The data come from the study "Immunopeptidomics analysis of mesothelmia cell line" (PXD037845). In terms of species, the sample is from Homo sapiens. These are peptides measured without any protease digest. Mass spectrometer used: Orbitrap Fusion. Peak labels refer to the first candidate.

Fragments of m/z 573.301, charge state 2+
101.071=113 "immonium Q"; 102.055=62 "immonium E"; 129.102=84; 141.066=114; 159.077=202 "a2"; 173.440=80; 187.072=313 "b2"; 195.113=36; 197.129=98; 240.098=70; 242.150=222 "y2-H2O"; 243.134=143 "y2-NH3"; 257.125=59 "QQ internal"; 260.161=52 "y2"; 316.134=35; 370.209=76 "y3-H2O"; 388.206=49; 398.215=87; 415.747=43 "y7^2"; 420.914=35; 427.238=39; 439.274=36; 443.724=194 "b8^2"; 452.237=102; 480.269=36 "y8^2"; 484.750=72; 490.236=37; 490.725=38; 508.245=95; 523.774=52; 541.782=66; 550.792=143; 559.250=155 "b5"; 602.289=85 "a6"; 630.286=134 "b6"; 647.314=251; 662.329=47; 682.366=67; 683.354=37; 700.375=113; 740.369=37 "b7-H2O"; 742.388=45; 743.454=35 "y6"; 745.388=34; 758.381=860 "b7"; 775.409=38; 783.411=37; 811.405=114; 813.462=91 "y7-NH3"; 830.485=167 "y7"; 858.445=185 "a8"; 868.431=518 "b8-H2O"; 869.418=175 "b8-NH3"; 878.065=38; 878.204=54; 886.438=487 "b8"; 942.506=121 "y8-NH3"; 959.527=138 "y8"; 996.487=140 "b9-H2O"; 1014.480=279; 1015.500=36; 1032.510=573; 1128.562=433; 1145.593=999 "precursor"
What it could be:
  GEESRAKQQI [almost certain]
PTMs: none
Molecular formula: C46H80N16O18
Monoisotopic mass: 1144.5836 Da
Share of listed intensity explained: 62%
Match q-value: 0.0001
Residues the ladder does not order: G1-E2, Q9-I10